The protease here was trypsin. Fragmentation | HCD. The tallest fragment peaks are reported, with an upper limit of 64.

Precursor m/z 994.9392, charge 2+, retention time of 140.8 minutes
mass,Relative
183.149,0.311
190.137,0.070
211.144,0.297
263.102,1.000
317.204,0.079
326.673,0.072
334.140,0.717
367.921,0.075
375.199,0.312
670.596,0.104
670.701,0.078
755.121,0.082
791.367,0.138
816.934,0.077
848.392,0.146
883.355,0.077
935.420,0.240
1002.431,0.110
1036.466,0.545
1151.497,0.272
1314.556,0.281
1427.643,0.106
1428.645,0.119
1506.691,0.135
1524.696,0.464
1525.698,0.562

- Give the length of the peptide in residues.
  It contains 18 residues.

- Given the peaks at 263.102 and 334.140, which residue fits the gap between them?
  Delta = 71.038; match: alanine (A) (residue mass 71.037).

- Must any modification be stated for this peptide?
  Negative.

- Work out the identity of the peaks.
  375.20 -> y3+ +AER; 791.37 -> y7+; 848.39 -> y8+ +G; 935.42 -> y9+ +S; 1036.47 -> y10+ +T; 1151.50 -> y11+ +D; 1314.56 -> y12+ +Y; 1427.64 -> y13+ +L; 1524.70 -> y14+ +P; 263.10 -> b2+ +FD; 334.14 -> b3+ +A; 1506.69 -> y14-H2O+; 183.15 -> internal PL-CO; 211.14 -> internal PL; 1428.65 -> y13+ 13C; 1525.70 -> y14+ 13C

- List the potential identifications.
  FDAMPLYDTSGPFGDAER (confidence 99%)

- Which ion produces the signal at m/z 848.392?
  Identity of m/z 848.392: y8+ - the last 8 residues (GPFGDAER), charge 1+.

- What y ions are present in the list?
  y3, y7, y8, y9, y10, y11, y12, y13 and y14.